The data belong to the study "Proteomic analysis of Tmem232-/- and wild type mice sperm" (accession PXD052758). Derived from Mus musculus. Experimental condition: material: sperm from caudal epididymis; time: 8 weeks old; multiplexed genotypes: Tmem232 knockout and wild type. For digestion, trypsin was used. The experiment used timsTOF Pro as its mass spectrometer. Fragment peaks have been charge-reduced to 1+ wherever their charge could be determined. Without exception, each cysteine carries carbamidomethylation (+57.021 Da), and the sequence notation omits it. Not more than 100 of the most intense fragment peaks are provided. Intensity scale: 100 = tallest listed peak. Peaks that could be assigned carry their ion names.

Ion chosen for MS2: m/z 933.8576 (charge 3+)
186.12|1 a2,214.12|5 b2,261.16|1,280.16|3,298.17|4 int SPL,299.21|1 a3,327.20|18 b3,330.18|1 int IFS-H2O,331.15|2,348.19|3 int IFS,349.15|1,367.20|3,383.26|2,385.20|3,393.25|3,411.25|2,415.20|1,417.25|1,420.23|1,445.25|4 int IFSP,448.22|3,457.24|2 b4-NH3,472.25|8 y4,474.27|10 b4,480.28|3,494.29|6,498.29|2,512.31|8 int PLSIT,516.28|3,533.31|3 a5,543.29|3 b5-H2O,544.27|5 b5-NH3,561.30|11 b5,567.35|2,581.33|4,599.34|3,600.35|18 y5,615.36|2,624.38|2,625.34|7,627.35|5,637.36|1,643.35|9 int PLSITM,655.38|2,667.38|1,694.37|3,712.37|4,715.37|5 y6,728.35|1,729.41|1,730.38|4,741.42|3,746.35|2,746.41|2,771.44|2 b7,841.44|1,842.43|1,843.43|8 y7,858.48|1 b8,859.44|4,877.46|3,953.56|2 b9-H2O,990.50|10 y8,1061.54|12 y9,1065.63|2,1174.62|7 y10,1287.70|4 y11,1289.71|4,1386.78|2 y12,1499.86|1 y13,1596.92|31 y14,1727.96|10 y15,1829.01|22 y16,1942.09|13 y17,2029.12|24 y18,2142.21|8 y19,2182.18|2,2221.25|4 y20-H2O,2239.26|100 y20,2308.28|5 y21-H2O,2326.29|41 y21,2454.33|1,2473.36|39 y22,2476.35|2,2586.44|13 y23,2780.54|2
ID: NVIFSPLSITMPLVLLAFQDKPEAR, 99%
PTMs: none | Elemental formula: C130H211N31O35S | Theoretical neutral mass: 2798.5405 Da | Precursor mass error: +3.8 ppm | Explained intensity: 81% | Cleavages seen: 20 of 24 | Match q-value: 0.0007 | Source protein: Serine (or cysteine) peptidase inhibitor, clade A (alpha-1 antiproteinase, antitrypsin), member 16 (Serpina16, D3Z660) | Location: 66-90 | Order not fixed by the main ion series: N1-V2, P22-R25